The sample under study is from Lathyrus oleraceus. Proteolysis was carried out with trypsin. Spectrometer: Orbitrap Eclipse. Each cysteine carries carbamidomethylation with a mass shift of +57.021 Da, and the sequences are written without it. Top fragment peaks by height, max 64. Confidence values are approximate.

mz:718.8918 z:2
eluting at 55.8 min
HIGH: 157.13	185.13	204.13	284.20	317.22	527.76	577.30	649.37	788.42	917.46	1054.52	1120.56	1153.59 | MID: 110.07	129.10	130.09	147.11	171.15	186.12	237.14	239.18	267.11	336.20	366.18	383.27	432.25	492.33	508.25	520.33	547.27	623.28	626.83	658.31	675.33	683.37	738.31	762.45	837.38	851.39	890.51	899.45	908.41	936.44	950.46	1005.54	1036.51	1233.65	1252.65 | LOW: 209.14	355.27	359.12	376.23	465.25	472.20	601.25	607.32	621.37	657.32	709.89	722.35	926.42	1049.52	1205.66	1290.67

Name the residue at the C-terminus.
Lysine, K.

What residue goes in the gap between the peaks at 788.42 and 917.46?
The two peaks differ by 129.04; this matches glutamate (E), residue mass 129.04.

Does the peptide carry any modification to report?
No modification to report.

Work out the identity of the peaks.
mz,ion
110.07,H immonium
129.10,y1-H2O
130.09,y1-NH3
147.11,y1
157.13,a2
185.13,b2
186.12,y2-H2O
204.13,y2
209.14,VH-CO internal
237.14,VH internal
267.11,HE internal
284.20,b3
317.22,y3
336.20,VVH internal
355.27,a4
359.12,QDD internal
366.18,VHE internal
383.27,b4
432.25,y4
465.25,VVHE internal
472.20,LQDD internal
492.33,a5
508.25,HELQ internal
520.33,b5
527.76,y9^2
547.27,y5
577.30,y10^2
621.37,a6
626.83,y11^2
649.37,b6
657.32,y6-H2O
658.31,y6-NH3
675.33,y6
683.37,y12^2
709.89,precursor-H2O^2
762.45,b7
788.42,y7
890.51,b8
899.45,y8-H2O
917.46,y8
1005.54,b9
1036.51,y9-H2O
1054.52,y9
1120.56,b10
1153.59,y10
1205.66,a11
1233.65,b11
1252.65,y11
1290.67,b12

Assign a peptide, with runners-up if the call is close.
ALVVHELQDDLGK
Est. probability: 0.99

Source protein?
Superoxide dismutase [Cu-Zn], chloroplastic (SODCP, P11964, Pisum sativum), residues 164 to 176 (shared; other genes: 1).

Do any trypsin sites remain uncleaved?
No, none.

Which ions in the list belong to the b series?
b2, b3, b4, b5, b6, b7, b8, b9, b10, b11 and b12.

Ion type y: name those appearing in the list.
y1, y2, y3, y4, y5, y6, y7, y8, y9, y10, y11 and y12.